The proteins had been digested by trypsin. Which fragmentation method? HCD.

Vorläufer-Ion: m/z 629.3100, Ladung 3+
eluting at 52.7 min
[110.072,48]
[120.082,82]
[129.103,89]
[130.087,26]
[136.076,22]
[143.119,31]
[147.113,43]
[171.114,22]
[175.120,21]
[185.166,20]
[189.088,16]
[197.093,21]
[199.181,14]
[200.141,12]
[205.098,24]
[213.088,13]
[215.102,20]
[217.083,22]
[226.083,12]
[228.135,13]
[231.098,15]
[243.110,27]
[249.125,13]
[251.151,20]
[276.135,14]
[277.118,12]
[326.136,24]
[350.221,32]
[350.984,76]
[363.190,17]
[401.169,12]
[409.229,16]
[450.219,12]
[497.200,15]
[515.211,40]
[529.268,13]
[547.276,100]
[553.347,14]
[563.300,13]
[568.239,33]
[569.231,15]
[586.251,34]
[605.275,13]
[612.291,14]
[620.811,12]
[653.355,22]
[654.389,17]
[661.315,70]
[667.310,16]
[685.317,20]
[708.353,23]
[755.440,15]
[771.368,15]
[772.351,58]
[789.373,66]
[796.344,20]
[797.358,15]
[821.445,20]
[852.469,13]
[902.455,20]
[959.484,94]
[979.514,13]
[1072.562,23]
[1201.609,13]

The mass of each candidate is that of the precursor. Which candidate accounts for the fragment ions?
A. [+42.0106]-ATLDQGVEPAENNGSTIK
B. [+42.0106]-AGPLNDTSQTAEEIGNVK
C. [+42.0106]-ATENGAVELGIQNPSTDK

Answer: C
Number of matched b and y ions: 2 for A, 1 for B and 14 for C.

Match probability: 0.99
Annotated peaks: {"y5": 547.276, "y9": 959.484, "y1-H2O": 129.103, "y6": 661.315, "y7": 789.373, "y7-NH3": 772.351, "y1": 147.113, "b5": 515.211, "b6": 586.251, "b6-H2O": 568.239, "internal AV-CO": 143.119, "internal QN": 243.110, "y1-NH3": 130.087, "b3-H2O": 326.136, "y10": 1072.562, "internal TD": 217.083, "internal AV": 171.114, "b2-H2O": 197.093, "b2": 215.102, "y8": 902.455, "b8-H2O": 796.344, "b7": 685.317, "y3": 363.190, "internal ST": 189.088, "b7-H2O": 667.310, "b5-H2O": 497.200, "internal TE": 231.098, "y7-H2O": 771.368, "b6-NH3": 569.231, "internal GAV": 228.135, "y11": 1201.609, "y5-H2O": 529.268, "internal TE-H2O": 213.088, "internal PSTD": 401.169, "y4": 450.219}